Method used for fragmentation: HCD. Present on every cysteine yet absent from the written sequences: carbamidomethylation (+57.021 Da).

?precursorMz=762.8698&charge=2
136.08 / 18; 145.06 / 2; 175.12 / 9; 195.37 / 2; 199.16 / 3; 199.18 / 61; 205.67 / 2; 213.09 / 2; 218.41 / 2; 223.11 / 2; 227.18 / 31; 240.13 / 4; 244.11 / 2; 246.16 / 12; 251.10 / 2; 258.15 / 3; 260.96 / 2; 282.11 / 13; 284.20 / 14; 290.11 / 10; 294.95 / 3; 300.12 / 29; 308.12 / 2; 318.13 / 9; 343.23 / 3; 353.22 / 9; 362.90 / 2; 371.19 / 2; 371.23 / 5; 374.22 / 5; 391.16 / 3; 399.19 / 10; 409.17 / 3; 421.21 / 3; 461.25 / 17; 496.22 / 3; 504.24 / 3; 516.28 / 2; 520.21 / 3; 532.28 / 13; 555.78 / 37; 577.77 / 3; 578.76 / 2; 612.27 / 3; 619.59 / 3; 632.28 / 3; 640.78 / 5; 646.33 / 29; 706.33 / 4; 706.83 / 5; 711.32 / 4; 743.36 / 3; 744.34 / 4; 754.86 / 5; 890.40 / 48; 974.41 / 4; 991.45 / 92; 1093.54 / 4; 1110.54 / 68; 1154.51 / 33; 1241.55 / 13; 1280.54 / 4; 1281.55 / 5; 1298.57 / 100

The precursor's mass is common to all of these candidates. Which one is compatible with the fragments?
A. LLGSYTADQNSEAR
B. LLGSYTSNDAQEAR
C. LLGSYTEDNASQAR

C
Per candidate, the matched b and y ions number 13 for A, 13 for B and 17 for C.

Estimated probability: 99%
Interpreted peaks:
136.08 immonium Y
145.06 internal GS
175.12 y1
199.18 a2
223.11 internal SY-CO
227.18 b2
240.13 internal LGS-H2O
246.16 y2
251.10 internal SY
258.15 internal LGS
284.20 b3
290.11 internal GSY-H2O
308.12 internal GSY
343.23 a4
353.22 b4-H2O
371.23 b4
374.22 y3
409.17 internal GSYT
421.21 internal LGSY
461.25 y4
496.22 y9 2+
516.28 b5-H2O
532.28 y5
577.77 y10 2+
612.27 y11-H2O 2+
640.78 y12-H2O 2+
646.33 y6
706.33 y13 2+
706.83 y13 2+ isotope
890.40 y8
974.41 y9-NH3
991.45 y9
1154.51 y10
1241.55 y11
1280.54 y12-H2O
1281.55 y12-NH3
1298.57 y12